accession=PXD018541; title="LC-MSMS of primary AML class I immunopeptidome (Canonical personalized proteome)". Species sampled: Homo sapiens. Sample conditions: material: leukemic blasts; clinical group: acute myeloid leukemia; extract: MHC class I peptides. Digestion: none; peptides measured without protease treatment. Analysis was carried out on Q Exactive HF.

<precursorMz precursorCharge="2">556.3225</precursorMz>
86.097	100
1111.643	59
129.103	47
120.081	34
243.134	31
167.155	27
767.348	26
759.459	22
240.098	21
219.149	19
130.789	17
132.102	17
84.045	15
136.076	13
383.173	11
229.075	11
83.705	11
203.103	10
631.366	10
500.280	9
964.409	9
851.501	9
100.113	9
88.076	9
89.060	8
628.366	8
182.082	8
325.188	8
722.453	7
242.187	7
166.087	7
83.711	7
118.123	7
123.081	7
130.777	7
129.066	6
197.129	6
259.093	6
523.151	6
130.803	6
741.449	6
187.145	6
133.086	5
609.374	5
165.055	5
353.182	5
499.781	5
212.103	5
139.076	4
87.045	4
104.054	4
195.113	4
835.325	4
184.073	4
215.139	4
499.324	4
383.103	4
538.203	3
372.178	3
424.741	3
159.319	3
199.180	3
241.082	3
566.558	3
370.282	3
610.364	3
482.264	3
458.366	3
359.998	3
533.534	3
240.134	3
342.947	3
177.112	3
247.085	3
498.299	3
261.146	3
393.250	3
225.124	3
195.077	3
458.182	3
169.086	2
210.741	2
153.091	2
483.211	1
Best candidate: [-17.0265]-QQLKKLEEL
How sure: 0.50
Runners-up: [-17.0265]-QQIKKLEEL (confidence 0.50)
The sequence fits with Ile and with Leu.
Neutral mass: 1110.630 Da
Ion assignments for the leading candidate: a(1)+ at 84.045; immonium L/I at 86.097; y(1)+ at 132.102; a(2)+ at 212.103; b(2)+ at 240.098; y(2)-H2O+ at 243.134; y(2)+ at 261.146; a(3)+ at 325.188; b(3)+ at 353.182; internal LKK at 370.282; y(3)-H2O+ at 372.178; b(8)-NH3++ at 482.264; internal KKLE at 499.324; b(5)+ at 609.374; y(5)+ at 631.366; b(6)+ at 722.453; y(6)-H2O+ at 741.449; y(6)+ at 759.459; b(7)+ at 851.501; parent+ at 1111.643